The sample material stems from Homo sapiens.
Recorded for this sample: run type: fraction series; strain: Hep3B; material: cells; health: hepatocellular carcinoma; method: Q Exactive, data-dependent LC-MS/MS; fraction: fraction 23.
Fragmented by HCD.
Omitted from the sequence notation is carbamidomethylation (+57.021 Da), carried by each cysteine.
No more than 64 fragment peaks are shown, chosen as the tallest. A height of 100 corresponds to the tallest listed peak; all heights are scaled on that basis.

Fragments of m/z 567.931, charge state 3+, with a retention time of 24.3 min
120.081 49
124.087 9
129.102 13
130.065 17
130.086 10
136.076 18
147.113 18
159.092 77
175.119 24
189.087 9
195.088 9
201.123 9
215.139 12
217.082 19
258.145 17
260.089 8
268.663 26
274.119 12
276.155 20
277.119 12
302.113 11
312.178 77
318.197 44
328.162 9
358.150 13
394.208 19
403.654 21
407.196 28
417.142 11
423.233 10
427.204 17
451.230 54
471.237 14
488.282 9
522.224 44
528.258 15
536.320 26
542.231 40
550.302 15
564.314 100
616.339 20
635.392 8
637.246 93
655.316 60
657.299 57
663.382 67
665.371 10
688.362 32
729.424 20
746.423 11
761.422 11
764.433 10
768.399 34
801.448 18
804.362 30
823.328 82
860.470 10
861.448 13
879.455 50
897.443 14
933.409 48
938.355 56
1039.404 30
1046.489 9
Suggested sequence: IEHGIITN(deam)WDDMEK
Match confidence: almost certain
Modifications: deamidation on N8
Explained intensity: 40%
Peak assignments:
m/z 129.10: y1-H2O
m/z 130.09: y1-NH3
m/z 147.11: y1
m/z 159.09: imm W
m/z 215.14: a2
m/z 258.15: y2-H2O
m/z 276.16: y2
m/z 403.65: y6-NH3 2+
m/z 407.20: y3
m/z 417.14: internal N(deam)WD
m/z 522.22: y4
m/z 550.30: b5
m/z 637.25: y5
m/z 663.38: b6
m/z 746.42: b7-H2O
m/z 764.43: b7
m/z 823.33: y6
m/z 861.45: b8-H2O
m/z 879.46: b8
m/z 938.36: y7
m/z 1039.40: y8